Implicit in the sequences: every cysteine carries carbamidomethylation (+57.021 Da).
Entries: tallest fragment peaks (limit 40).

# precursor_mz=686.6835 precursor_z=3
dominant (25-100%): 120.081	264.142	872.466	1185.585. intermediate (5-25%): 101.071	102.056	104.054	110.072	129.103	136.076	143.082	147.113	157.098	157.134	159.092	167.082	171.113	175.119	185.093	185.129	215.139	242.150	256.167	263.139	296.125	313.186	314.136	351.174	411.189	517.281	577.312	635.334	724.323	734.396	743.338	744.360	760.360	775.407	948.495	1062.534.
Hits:
1. QAFGINELPSEPPTPFWK [probable, 90%]
Modified residues: none | Error: +1.4 ppm | Matched intensity: 60% | Bonds covered: 7 of 17 | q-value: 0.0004 | Protein: Probable calcium-transporting ATPase (TBA1, P35315) | Protein positions: 40-57 | Measured neutral mass: 2057.029 Da
Fragment annotation: 101.071 = a1, 102.056 = immonium E, 120.081 = immonium F, 129.103 = y1-H2O, 147.113 = y1, 157.098 = int. PS-CO, 159.092 = immonium W, 167.082 = int. PS-H2O, 171.113 = int. GI, 185.093 = int. PS, 296.125 = int. PSE-H2O, 314.136 = int. PSE, 411.189 = int. PSEP, 517.281 = b5, 577.312 = y4, 743.338 = b7-NH3, 760.360 = b7, 775.407 = y6, 872.466 = y7, 1185.585 = y10

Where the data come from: Origin (species): Trypanosoma brucei. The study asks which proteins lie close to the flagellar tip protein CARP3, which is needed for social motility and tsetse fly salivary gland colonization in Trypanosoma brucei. Recorded for this sample: material: cells; time: bloodstream form. Digestion: trypsin. Spectrometer: Q Exactive. Processing: isotope clusters collapsed and converted to charge 1; other peaks left as measured.